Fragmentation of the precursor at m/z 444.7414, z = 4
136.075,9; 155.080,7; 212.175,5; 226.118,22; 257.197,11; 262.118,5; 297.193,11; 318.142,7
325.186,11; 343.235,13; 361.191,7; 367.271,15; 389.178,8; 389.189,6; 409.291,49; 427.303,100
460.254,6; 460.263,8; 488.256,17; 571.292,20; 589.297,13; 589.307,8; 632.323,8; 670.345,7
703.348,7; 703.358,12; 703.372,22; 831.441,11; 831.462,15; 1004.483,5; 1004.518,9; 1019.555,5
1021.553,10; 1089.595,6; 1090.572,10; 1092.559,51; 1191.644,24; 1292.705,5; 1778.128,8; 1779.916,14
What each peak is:
343.235  y3+
632.323  y6+
703.358  y7+
831.462  y8+
318.142  b3+
389.178  b4+
488.256  b5+
589.297  b6+
571.292  b6-H2O+
670.345  b7-H2O+
361.191  a4+
460.254  a5+
226.118  PGA internal
325.186  PGAV internal
136.075  imm. Y
Top hit: YPGAVTVAWKADSSPVK
Confidence: 99%
PTMs: none; Share of listed intensity explained: 30%; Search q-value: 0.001; Neutral mass: 1774.936 Da

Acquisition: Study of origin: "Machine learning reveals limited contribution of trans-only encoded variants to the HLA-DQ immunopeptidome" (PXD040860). The sample was sourced from Homo sapiens. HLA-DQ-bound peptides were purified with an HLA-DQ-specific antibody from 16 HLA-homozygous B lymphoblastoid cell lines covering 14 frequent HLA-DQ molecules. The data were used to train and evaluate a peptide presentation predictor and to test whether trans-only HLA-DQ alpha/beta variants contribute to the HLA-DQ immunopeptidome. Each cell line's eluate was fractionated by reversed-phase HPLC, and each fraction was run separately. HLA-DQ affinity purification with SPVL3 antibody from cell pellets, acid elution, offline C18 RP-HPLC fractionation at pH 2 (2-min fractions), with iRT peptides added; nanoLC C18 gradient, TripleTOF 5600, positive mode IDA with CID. Sample details: run type: fraction series; strain: IHW09061; material: HLA-homozygous B lymphoblastoid cells; medium: RPMI with 15% fetal bovine serum and sodium pyruvate; extract: HLA-DQ-bound peptides (SPVL3 antibody affinity eluate); fraction: RP-HPLC fraction 20. No digest: the peptides were measured without adding a protease. Acquired on TripleTOF 5600.